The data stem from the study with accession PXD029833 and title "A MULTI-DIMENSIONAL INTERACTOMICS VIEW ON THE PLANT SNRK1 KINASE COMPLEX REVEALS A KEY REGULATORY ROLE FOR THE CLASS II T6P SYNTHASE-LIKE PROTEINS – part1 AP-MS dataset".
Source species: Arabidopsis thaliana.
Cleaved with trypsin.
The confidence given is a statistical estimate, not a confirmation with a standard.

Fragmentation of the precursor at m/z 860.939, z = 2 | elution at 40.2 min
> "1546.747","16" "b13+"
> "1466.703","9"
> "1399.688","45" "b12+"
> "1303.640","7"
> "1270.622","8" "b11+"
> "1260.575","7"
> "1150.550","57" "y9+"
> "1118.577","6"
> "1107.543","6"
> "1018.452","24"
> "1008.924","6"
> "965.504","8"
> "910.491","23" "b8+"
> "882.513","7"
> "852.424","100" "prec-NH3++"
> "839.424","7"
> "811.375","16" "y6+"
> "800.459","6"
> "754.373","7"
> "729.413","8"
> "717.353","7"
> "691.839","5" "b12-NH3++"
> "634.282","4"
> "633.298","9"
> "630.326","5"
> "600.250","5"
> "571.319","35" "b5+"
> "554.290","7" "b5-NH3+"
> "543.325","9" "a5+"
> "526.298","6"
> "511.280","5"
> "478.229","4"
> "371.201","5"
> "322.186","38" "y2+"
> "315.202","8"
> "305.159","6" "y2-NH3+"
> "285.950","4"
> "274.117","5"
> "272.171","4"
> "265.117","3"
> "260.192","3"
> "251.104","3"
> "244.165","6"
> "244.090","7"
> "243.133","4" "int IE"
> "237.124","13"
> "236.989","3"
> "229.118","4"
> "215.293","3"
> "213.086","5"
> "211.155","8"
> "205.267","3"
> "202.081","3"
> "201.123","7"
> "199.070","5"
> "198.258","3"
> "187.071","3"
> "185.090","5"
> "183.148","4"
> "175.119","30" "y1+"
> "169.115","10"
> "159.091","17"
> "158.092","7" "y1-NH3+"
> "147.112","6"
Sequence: RVVSEPIEMTQEFR
Estimated confidence: fairly confident, 90%
PTMs: none; Molecular formula: C74H121N21O24S; Matched intensity: 57%; Cleavages seen: 5 of 13